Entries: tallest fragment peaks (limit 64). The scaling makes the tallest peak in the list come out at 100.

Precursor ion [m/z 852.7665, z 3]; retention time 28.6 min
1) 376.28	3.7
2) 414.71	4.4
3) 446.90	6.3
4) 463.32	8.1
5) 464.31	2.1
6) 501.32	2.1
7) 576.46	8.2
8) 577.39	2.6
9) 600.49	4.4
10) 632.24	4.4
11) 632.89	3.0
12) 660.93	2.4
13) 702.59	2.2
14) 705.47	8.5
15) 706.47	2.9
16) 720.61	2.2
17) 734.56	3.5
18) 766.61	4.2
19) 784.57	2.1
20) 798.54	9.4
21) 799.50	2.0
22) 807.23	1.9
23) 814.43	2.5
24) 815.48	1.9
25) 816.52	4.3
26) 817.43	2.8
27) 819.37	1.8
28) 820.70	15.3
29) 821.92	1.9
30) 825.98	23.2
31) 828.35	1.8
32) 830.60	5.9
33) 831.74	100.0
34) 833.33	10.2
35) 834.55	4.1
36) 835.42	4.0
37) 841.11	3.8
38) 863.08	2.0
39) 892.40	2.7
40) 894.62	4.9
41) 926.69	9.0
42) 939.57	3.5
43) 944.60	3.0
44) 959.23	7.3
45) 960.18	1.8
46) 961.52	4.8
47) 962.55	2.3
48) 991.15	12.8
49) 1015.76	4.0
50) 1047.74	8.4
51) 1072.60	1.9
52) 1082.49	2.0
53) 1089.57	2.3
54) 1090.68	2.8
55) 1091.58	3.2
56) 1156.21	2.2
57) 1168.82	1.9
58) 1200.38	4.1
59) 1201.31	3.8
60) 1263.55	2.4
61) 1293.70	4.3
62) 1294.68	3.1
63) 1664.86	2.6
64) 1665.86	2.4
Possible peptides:
- [TMT6plex]-RDEM[Oxidation]DELEGFQQQELSK[TMT6plex] (confidence 0.99)
PTMs: a TMT 6/10/11-plex tag on the N-terminus, oxidation on M4 and a TMT 6/10/11-plex tag on K17 | Chemical formula: C102[13C]8H176N26[15N]2O39S | Error: +7.7 ppm | Bonds covered: 10 of 16 | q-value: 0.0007 | Protein: Golgin subfamily A member 1 (GOLGA1, Q92805) | Organism: Homo sapiens
Annotation:
376.28  y1
446.90  b5++
463.32  y2
464.31  y2 iso1
501.32  b2
576.46  y3
577.39  y3 iso1
632.24  b8++
660.93  b9++
705.47  y4
706.47  y4 iso1
734.56  b10++
798.54  b11++
816.52  y5-NH3
817.43  y5-NH3 iso1
833.33  y12++ or y5
892.40  b5
926.69  b13++
944.60  y6-NH3
961.52  y6
962.55  y6 iso1
991.15  b14++
1047.74  b15++
1089.57  y7
1263.55  b8
1293.70  y9
1294.68  y9 iso1
1664.86  y12
1665.86  y12 iso1

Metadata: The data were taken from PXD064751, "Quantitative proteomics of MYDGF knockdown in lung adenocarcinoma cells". Species of origin: Homo sapiens. Enzyme used for proteolysis: trypsin. Precursors were fragmented using CID; instrument: Orbitrap Fusion Lumos. Fragments were measured at unit resolution, so match them within 0.5 m/z.